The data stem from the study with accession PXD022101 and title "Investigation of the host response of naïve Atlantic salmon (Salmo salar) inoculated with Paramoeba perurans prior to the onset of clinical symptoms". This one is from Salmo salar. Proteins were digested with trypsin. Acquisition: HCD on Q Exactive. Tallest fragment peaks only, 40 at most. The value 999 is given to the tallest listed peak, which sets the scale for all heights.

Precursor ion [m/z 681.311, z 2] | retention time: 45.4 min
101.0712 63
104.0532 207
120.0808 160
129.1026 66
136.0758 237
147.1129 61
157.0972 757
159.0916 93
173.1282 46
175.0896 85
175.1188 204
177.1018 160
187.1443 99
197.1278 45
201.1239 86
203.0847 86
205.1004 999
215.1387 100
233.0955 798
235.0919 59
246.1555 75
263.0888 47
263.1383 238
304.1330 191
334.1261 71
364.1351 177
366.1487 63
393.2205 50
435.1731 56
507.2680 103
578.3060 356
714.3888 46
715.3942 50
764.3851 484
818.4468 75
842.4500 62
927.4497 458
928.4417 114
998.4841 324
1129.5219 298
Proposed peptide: TMMAYWANFAR - 99%
Molecular formula: C62H88N16O15S2 | Bond coverage: 9 of 10 | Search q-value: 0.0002 | Residues whose order the peaks leave open: T1-M2
Interpreted peaks: 104.0532: Imm-M | 120.0808: Imm-F | 136.0758: Imm-Y | 159.0916: Imm-W | 175.0896: internal MA-CO | 175.1188: y(1) | 203.0847: internal MA | 205.1004: a(2) | 233.0955: b(2) | 235.0919: internal MM-CO | 246.1555: y(2) | 263.0888: internal MM | 334.1261: internal MMA | 364.1351: b(3) | 366.1487: internal MAY | 393.2205: y(3) | 435.1731: b(4) | 507.2680: y(4) | 578.3060: y(5) | 764.3851: y(6) | 927.4497: y(7) | 998.4841: y(8) | 1129.5219: y(9)